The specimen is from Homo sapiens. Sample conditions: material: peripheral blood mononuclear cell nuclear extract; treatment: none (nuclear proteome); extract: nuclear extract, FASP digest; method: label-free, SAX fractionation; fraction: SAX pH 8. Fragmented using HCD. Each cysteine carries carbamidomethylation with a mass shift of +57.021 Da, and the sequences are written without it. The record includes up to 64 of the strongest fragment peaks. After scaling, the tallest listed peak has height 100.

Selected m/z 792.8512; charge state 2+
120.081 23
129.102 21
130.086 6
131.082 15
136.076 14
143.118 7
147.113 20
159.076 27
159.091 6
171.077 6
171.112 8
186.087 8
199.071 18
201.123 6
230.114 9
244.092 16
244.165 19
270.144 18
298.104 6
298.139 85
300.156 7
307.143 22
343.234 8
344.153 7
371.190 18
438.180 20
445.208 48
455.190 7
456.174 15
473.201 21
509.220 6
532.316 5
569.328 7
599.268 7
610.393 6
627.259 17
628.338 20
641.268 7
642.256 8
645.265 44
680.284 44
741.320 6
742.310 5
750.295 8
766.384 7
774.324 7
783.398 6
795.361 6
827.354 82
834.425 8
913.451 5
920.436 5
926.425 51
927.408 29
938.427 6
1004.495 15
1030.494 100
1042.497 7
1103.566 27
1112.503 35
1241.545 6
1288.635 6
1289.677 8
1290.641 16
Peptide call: SAANEWVFGNAMCK - high
Molecular formula: C68H101N19O21S2
Mass error: +1.1 ppm
Intensity explained: 41%
Neutral mass: 1583.688 Da
Fragment annotation: 827.35 -> y7 | 926.43 -> y8 | 680.28 -> y6 | 1112.50 -> y9 | 159.08 -> b2 | 120.08 -> Imm-F | 307.14 -> y2 | 129.10 -> y1-H2O | 473.20 -> b5 | 147.11 -> y1 | 438.18 -> y3 | 456.17 -> b5-NH3 | 131.08 -> a2 | 230.11 -> b3 | 642.26 -> b6-NH3 | 641.27 -> b6-H2O | 455.19 -> b5-H2O | 344.15 -> b4 | 130.09 -> y1-NH3 | 1241.55 -> y10 | 741.32 -> b7-NH3 | 159.09 -> Imm-W | 509.22 -> y4